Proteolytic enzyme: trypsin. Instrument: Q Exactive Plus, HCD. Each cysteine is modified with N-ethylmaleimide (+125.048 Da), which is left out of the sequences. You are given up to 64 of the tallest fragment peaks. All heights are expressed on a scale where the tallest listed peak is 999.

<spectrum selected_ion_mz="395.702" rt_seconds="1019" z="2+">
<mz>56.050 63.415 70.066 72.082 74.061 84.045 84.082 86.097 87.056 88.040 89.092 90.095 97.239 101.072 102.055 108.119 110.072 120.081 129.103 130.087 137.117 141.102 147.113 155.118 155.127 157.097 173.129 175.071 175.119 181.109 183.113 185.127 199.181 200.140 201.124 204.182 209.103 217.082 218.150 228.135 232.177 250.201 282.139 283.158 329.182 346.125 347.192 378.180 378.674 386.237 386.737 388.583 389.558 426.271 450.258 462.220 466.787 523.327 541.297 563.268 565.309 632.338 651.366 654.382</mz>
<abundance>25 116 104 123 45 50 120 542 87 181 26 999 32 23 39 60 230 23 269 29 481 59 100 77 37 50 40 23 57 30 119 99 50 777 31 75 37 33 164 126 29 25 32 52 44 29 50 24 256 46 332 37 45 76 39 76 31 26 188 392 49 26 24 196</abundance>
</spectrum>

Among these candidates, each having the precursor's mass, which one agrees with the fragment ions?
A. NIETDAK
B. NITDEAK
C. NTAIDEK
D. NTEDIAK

Choice B (NITDEAK). Matched b and y ions stand at 5 for A, 8 for B, 1 for C and 2 for D.

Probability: 0.99
Annotated peaks:
m/z 200.140: a_2
m/z 86.097: imm. L/I
m/z 563.268: y_5
m/z 129.103: y_1-H2O
m/z 88.040: imm. D
m/z 218.150: y_2
m/z 228.135: b_2
m/z 84.082: imm. K-NH3
m/z 147.113: y_1
m/z 87.056: a_1
m/z 462.220: y_4
m/z 84.045: imm. E-H2O
m/z 347.192: y_3
m/z 74.061: imm. T
m/z 329.182: b_3
m/z 102.055: imm. E
m/z 282.139: y_5 2+
m/z 201.124: y_2-NH3
m/z 130.087: y_1-NH3
m/z 346.125: TDE internal